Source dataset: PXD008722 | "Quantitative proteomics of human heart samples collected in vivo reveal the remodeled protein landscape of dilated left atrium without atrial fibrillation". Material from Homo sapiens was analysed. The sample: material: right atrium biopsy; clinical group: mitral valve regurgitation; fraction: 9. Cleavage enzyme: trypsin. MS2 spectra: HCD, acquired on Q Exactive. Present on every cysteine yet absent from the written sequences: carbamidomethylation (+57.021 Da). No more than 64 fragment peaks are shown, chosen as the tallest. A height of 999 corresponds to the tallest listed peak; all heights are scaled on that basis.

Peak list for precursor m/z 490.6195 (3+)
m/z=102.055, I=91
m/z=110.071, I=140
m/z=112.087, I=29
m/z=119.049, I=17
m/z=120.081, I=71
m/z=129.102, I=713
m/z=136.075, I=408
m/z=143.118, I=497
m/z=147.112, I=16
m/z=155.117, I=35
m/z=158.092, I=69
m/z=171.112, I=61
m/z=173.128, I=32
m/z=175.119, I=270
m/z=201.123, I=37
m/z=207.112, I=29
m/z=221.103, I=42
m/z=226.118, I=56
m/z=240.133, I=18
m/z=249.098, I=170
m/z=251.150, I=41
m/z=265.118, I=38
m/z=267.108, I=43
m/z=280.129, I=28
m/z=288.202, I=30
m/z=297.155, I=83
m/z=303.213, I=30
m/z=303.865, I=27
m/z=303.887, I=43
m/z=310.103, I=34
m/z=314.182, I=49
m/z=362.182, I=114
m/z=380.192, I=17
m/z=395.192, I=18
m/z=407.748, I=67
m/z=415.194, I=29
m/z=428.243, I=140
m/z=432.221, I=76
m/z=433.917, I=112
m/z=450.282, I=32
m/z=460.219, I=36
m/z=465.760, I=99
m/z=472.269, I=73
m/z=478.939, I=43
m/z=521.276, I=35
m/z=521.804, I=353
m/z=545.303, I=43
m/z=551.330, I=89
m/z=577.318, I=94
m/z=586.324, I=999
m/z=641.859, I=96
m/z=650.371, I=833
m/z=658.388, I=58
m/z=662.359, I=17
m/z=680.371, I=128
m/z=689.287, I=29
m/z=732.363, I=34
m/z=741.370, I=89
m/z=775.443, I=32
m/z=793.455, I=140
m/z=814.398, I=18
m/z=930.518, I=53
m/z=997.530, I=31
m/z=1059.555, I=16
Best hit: GLKEVERLIQER
Confidence in the match: 0.99
PTMs: none; Explained intensity: 53%; Backbone bonds with an ion: 9 of 11; Neutral mass: 1468.837 Da; Stretches of unproven order: G1-L2, Q10-E11
Annotated peaks: {"imm. E": 102.06, "imm. R-NH3": 112.09, "a2": 143.12, "y1-NH3": 158.09, "b2": 171.11, "y1": 175.12, "y6++": 407.75, "y3-NH3": 415.19, "y3": 432.22, "y10+++": 433.92, "y7++": 472.27, "y8++": 521.80, "y4": 545.30, "y9-H2O++": 577.32, "y9++": 586.32, "y10-NH3++": 641.86, "y10++": 650.37, "y5": 658.39}